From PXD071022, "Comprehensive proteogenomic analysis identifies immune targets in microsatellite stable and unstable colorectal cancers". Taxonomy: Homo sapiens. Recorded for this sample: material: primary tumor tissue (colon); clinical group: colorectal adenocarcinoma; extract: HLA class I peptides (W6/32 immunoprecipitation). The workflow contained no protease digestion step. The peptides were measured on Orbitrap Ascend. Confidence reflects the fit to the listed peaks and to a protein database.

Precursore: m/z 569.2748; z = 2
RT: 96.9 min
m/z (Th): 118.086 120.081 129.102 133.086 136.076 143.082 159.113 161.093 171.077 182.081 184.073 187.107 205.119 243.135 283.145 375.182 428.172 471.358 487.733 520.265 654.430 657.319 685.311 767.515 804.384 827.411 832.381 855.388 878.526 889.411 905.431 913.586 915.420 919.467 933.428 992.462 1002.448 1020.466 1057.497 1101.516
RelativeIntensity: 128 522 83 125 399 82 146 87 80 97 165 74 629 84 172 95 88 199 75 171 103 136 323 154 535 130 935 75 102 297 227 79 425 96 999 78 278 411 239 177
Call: SMRYFFTSV - almost certain
Formula: C53H76N12O14S
Monoisotopic mass: 1136.5325 Da
Precursor mass error: +2.3 ppm
Intensity explained: 68%
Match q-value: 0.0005
Taxon: Homo sapiens
Observed mass: 1136.535 Da
Order not shown by the fragments: S1-M2, Y4-F5
Fragment ions:
mz,ion
118.086,y1
205.119,y2
919.467,y7
375.182,b3
685.311,b5
832.381,b6
933.428,b7
1020.466,b8
187.107,y2-H2O
915.420,b7-H2O
1002.448,b8-H2O
657.319,a5
804.384,a6
905.431,a7
992.462,a8
120.081,imm. F
136.076,imm. Y